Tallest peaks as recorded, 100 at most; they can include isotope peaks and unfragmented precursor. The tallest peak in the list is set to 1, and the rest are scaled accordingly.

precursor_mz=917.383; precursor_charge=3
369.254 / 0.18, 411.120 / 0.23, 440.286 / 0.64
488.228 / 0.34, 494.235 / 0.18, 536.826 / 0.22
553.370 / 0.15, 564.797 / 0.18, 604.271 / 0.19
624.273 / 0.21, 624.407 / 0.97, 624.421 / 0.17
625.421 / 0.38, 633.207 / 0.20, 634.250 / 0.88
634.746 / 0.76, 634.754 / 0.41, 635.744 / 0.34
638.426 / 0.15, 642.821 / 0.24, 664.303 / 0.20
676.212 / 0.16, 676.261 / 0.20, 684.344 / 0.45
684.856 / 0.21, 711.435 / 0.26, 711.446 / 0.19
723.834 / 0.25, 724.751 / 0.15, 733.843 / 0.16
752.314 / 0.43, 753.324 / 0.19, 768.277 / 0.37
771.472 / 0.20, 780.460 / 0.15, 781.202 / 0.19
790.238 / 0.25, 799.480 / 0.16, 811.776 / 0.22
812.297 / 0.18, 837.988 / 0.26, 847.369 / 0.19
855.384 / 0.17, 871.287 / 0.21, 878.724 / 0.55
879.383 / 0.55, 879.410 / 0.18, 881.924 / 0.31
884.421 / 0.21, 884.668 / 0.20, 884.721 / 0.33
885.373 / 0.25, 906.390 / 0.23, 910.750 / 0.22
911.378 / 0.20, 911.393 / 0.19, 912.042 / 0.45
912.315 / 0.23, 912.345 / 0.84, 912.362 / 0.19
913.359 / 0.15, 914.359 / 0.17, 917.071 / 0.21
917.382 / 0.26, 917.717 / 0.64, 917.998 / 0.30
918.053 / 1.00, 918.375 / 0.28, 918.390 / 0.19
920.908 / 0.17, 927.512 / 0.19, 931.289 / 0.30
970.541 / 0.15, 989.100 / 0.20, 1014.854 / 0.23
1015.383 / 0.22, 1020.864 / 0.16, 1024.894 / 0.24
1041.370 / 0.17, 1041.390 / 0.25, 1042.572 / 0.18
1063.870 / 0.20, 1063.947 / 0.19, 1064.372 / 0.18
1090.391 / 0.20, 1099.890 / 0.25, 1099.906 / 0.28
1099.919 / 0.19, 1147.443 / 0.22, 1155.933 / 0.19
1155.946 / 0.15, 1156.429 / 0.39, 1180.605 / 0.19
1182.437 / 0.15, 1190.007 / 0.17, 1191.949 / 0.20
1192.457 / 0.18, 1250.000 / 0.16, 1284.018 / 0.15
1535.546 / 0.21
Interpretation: LAALALASSENSSST[+79.9663]PEEC[+57.0215]EEMSEK
Certainty: low, 60%
Runners-up: LAALALASSENSSS[+79.9663]TPEEC[+57.0215]EEMSEK - very low, 25%; LAALALASSENSS[+79.9663]STPEEC[+57.0215]EEMSEK - very low, 10%
These differ only in where the modification sits.
Annotation, assuming the first:
b4	369.25
b5	440.29
y4	494.24
b6	553.37
b7	624.41
y10(2+)	634.25
y10(2+) iso1	634.75
y10(2+) iso1	634.75
b8	711.44
y11(2+)	724.75
y6	752.31
y12(2+)	768.28
b9-H2O	780.46
y13(2+)	811.78
p-H3PO4(3+)	884.72
p-H2O(3+)	911.38
y15(2+)	912.32
y7	912.35
p(3+)	917.38
p(3+) iso1	917.72
p(3+) iso2	918.05
p(3+) iso3	918.39
b10	927.51
y8	1041.39
y18(2+)	1063.87
y18(2+) iso1	1064.37
y19-H2O(2+)	1090.39
y20-NH3(2+)	1147.44
y20(2+)	1155.93
y20(2+) iso1	1156.43
y21-H2O(2+)	1182.44
y12	1535.55

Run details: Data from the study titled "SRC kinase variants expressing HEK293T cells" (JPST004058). The sample was sourced from Homo sapiens. The sample was digested using trypsin.